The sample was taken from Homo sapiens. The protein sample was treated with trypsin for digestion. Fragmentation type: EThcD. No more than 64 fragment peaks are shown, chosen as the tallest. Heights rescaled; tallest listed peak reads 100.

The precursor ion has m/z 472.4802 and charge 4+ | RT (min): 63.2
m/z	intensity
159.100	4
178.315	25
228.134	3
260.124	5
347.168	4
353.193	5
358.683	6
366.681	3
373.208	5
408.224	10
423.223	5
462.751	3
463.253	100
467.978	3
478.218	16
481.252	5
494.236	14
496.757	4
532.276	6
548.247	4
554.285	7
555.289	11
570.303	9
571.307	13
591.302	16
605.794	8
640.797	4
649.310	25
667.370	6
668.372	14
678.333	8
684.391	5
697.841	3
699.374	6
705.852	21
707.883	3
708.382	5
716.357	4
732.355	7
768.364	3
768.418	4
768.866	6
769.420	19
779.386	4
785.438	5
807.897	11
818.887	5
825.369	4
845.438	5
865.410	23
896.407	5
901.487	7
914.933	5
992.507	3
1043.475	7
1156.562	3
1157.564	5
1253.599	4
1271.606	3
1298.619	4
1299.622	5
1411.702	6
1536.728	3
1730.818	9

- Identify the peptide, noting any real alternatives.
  {"HPTQHNLFAM(+15.99)SLFGDR": "99%"}

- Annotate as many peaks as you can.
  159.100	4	z1+
178.315	25	?
228.134	3	int NL
260.124	5	?
347.168	4	y3+
353.193	5	c3+
358.683	6	?
366.681	3	c6++
373.208	5	?
408.224	10	?
423.223	5	c7++
462.751	3	?
463.253	100	?
467.978	3	precursor-H2O++++
478.218	16	z4+
481.252	5	c4+
494.236	14	y4+
496.757	4	c8++
532.276	6	c9++
548.247	4	?
554.285	7	?
555.289	11	?
570.303	9	?
571.307	13	?
591.302	16	z5+
605.794	8	c10++
640.797	4	b11++
649.310	25	c11++
667.370	6	?
668.372	14	?
678.333	8	z6+
684.391	5	?
697.841	3	?
699.374	6	?
705.852	21	c12++
707.883	3	?
708.382	5	?
716.357	4	?
732.355	7	c6+
768.364	3	z13++
768.418	4	?
768.866	6	z13++ iso1
769.420	19	?
779.386	4	c13++
785.438	5	?
807.897	11	c14++
818.887	5	z14++
825.369	4	z7+
845.438	5	c7+
865.410	23	c15++
896.407	5	z8+
901.487	7	?
914.933	5	?
992.507	3	c8+
1043.475	7	z9+
1156.562	3	z10+
1157.564	5	z10+H+
1253.599	4	?
1271.606	3	z11+H+
1298.619	4	?
1299.622	5	?
1411.702	6	?
1536.728	3	z13+H+
1730.818	9	?